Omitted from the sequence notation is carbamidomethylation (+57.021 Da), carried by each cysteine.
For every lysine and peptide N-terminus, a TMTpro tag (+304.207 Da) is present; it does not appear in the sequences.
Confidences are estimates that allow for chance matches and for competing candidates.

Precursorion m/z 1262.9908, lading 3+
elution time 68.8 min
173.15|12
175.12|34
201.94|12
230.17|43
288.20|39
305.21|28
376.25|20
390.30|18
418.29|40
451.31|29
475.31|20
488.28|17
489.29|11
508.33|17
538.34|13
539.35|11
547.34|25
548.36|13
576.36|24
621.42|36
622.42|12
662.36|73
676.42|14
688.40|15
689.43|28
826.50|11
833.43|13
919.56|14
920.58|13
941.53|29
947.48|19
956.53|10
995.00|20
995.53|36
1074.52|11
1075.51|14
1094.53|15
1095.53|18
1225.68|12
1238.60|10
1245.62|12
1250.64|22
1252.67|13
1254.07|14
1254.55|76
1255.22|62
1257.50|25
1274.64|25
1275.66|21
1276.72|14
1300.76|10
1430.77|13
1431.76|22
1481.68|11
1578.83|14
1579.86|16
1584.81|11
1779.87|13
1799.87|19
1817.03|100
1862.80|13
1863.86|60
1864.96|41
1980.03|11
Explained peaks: 451.31: y1 | 508.33: y2 | 621.42: y3 | 995.00: y14^2 | 376.25: b1 | 475.31: b2 | 576.36: b3 | 689.43: b4 | 826.50: b5 | 941.53: b6 | 833.43: b13-H2O^2 | 947.48: b15-H2O^2 | 548.36: a3 | 305.21: intact tag
Possible identities:
1. AVTLHDQGTAQWADLSSQFYLREEDIGK (prob. 90%)
Mods: only the fixed ones
Molecular formula: C156[13C]14H262N40[15N]4O53
Observed mass: 3785.951 Da
Order not shown by the fragments: Q7-D14, L15-D25
Apparently also in the isolation window: IEDGNNFGVSIQEETVAELR (2+, m/z 1262.64): 175.12: y1 | 288.20: y2 | 488.28: y4 | 547.34: b2 | 662.36: b3 | 1074.52: y9 | 1094.53: b7 | 1274.64: y11

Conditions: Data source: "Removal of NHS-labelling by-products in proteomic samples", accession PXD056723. Species in the dataset: Homo sapiens and Bos taurus. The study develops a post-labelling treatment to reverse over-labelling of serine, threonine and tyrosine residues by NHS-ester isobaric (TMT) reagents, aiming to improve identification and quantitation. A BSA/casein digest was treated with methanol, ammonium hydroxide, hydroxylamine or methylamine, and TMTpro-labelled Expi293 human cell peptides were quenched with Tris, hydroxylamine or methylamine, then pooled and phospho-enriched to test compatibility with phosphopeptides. The sample: strain: Expi293; material: cell line tryptic peptides; treatment: Tris quench. Digestion was done with trypsin. The instrument in this experiment was Orbitrap Ascend; ions were fragmented by HCD.